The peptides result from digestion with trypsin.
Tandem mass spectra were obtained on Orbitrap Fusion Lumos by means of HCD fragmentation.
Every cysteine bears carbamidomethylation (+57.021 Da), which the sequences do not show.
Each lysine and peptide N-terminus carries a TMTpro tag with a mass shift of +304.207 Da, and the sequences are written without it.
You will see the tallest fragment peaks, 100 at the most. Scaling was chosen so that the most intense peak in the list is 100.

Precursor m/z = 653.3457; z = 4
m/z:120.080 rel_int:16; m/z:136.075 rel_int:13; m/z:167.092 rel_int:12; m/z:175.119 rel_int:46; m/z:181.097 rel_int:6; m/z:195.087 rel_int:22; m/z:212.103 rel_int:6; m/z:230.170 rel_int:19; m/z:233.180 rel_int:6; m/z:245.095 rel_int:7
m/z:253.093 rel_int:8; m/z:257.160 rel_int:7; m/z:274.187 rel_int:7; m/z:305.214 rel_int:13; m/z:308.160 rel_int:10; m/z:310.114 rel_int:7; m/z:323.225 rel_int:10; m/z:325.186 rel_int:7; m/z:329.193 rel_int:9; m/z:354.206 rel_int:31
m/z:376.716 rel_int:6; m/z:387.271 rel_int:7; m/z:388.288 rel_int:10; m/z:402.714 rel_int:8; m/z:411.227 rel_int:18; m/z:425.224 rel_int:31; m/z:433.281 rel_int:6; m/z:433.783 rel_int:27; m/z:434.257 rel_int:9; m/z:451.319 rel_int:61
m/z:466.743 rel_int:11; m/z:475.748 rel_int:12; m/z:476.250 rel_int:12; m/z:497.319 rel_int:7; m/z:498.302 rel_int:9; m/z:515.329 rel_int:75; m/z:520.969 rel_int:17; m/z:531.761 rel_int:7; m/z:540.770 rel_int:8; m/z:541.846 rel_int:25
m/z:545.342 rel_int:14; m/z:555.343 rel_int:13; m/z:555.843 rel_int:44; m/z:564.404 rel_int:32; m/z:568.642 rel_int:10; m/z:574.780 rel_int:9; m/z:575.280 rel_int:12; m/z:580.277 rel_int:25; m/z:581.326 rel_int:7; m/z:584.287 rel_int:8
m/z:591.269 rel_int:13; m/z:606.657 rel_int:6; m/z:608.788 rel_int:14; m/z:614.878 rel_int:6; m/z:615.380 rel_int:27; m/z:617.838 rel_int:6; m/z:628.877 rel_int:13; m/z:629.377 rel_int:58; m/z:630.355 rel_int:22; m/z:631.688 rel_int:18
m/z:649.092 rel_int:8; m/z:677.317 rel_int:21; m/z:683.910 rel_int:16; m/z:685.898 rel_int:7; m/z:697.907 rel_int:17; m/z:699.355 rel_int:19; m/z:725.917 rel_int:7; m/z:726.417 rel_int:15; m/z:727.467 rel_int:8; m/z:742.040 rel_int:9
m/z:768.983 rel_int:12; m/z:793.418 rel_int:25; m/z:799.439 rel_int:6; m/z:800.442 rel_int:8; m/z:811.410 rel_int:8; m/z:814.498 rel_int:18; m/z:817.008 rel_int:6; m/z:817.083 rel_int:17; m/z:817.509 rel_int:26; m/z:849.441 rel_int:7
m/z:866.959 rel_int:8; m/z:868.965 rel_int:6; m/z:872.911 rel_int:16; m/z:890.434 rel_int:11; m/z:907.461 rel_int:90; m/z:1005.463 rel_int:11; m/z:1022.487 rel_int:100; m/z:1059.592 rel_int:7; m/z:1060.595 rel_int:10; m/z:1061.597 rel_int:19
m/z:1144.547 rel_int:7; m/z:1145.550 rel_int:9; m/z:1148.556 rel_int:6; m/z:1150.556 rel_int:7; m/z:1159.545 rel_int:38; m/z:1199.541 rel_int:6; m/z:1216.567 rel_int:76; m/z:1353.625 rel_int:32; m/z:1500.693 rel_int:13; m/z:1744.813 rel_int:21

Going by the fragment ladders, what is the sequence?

A neutral mass of 2609.354 Da follows from the precursor at m/z 653.3457 with charge 4+.

The y series goes from the C-terminus, and its starting value is water plus a proton (19.018):
y1 175.119: +156.101 = R
y2 274.187: +99.068 = V
y3 387.271: +113.084 = L/I
y4 515.329: +128.058 = Q
y5 630.355: +115.026 = D
y6 793.418: +163.063 = Y
y7 907.461: +114.043 = N
y8 1022.487: +115.026 = D
y9 1159.545: +137.058 = H
y10 1216.567: +57.022 = G
y11 1353.625: +137.058 = H
y12 1500.693: +147.068 = F
y14 1744.813: +244.120 = possibly F + P, or L/I + M
Step from the last y ion to MH+: 865.55 = possibly E + K(+304.21), after taking off the terminal +304.21

Putting the steps together: (865.55 Da)(244.120 Da)FHGHDNYDQLVR. This is not a full sequence. Any L could be I.

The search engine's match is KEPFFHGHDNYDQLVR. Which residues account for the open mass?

865.55: [+304.2071]-K[+304.2071]E, 865.552 by calculation
244.120: PF, 244.121 by calculation
Total: 2609.364 Da calculated, 2609.354 Da from the precursor.

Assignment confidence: very strong
Interpreted peaks:
1022.487 → y8
907.461 → y7
1216.567 → y10
515.329 → y4
629.377 → b5++
175.119 → y1
555.843 → b4++
1159.545 → y9
1353.625 → y11
433.783 → b2++
580.277 → y9++
793.418 → y6
195.087 → internal HG
630.355 → y5
677.317 → y11++
1744.813 → y14
699.355 → b12+++
697.907 → b6++
872.911 → y14++
120.080 → imm F
726.417 → b7++
608.788 → y10++
305.214 → whole tag
136.075 → imm Y
1500.693 → y12
167.092 → internal HG-CO
890.434 → y7-NH3
1005.463 → y8-NH3
568.642 → b9+++
498.302 → y4-NH3
742.040 → b13+++
253.093 → internal HD
649.092 → prec-NH3++++
387.271 → y3
310.114 → internal GHD
274.187 → y2
257.160 → y2-NH3
497.319 → y4-H2O
606.657 → b10+++
1199.541 → y10-NH3